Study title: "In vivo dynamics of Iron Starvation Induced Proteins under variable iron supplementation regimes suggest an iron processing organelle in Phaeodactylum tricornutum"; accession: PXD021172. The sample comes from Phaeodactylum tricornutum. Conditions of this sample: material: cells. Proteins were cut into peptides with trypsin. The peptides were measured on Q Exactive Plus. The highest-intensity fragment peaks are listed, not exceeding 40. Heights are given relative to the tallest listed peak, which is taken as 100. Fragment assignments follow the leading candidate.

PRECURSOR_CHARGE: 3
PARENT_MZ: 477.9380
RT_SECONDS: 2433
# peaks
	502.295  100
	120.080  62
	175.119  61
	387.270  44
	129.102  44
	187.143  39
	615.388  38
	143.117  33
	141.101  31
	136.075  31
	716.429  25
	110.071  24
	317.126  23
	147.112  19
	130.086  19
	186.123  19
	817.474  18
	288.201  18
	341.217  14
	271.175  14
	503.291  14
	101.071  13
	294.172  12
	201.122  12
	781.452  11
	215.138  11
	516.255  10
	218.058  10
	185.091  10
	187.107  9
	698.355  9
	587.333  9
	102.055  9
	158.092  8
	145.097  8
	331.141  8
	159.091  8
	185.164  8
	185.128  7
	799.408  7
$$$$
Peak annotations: y1 (175.119) | y2 (288.201) | y3 (387.270) | y4 (502.295) | y5 (615.388) | y6 (716.429) | y7 (817.474) | b1 (186.123) | b4 (516.255) | y1-NH3 (158.092) | y2-NH3 (271.175) | b2-H2O++ (141.101) | b6-H2O (698.355) | b7-H2O (799.408) | int. TL-CO (187.143) | int. VT (201.122) | int. TL (215.138) | int. C[+57.0215]G (218.058) | int. C[+57.0215]GV (317.126) | int. LC[+57.0215]G (331.141)
Proposed peptides: {"[+57.0215]-KLC[+57.0215]GVTTLDVIR": 0.80}